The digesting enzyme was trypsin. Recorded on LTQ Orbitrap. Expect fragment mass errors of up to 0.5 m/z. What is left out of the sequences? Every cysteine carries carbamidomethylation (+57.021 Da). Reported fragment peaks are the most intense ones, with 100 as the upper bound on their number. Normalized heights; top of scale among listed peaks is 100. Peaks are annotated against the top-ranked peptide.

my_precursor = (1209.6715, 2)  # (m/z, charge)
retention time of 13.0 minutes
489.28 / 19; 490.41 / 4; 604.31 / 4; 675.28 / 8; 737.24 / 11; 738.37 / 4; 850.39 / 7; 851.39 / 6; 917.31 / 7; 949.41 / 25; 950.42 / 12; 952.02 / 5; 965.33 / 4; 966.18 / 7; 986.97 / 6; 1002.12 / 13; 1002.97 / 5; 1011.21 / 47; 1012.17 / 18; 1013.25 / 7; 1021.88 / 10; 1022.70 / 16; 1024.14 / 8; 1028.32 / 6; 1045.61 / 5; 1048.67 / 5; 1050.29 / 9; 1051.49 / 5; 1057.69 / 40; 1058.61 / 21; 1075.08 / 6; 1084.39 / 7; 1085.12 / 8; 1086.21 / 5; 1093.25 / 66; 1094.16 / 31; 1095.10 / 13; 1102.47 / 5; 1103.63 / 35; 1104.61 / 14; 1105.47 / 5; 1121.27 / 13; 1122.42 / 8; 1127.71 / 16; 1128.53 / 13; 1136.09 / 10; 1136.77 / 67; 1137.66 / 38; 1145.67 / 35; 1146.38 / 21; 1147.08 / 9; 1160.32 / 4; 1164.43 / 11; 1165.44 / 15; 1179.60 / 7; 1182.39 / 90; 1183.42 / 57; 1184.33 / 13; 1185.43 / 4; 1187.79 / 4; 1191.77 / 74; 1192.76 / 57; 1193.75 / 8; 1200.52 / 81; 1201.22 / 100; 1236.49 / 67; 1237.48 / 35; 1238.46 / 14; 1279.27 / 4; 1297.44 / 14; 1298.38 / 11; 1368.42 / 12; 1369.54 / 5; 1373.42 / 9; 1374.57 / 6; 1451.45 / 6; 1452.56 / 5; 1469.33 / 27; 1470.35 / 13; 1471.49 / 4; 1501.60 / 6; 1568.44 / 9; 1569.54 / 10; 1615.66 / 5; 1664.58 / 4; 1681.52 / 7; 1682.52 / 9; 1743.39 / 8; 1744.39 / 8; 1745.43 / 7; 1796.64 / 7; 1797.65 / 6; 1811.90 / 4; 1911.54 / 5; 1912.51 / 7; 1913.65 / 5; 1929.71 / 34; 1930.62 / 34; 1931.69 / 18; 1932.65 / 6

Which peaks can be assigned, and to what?
489.28 = y5 | 490.41 = y5 M+1 | 604.31 = y6 | 675.28 = y7 | 737.24 = b7 | 738.37 = b7 M+1 | 850.39 = b8 | 917.31 = y9 | 949.41 = b9 | 950.42 = b9 M+1 | 1011.21 = y19^2 | 1021.88 = b19^2 | 1028.32 = y10-NH3 | 1045.61 = y10 | 1050.29 = b10 | 1051.49 = b10 M+1 | 1057.69 = b20^2 | 1075.08 = y20^2 | 1093.25 = b21^2 | 1103.63 = y21^2 | 1121.27 = b11 | 1122.42 = b11 M+1 | 1136.77 = b22^2 | 1164.43 = y11-H2O | 1165.44 = y11-NH3 | 1182.39 = y11 | 1183.42 = y11 M+1 | 1200.52 = p-H2O^2 | 1236.49 = b12 | 1237.48 = b12 M+1 | 1297.44 = y12 | 1298.38 = y12 M+1 | 1368.42 = y13 | 1369.54 = y13 M+1 | 1373.42 = b13 | 1374.57 = b13 M+1 | 1451.45 = y14-H2O | 1469.33 = y14 | 1470.35 = y14 M+1 | 1501.60 = b14 | 1568.44 = y15 | 1569.54 = y15 M+1 | 1615.66 = b15 | 1664.58 = y16-NH3 | 1929.71 = b18 | 1930.62 = b18 M+1

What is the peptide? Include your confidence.
VLGKPIELVTADHQNKADIAASK [99%]

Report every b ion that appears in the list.
b7, b8, b9, b10, b11, b12, b13, b14, b15, b18, b19, b20, b21 and b22.

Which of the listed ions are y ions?
y5, y6, y7, y9, y10, y11, y12, y13, y14, y15, y19, y20 and y21.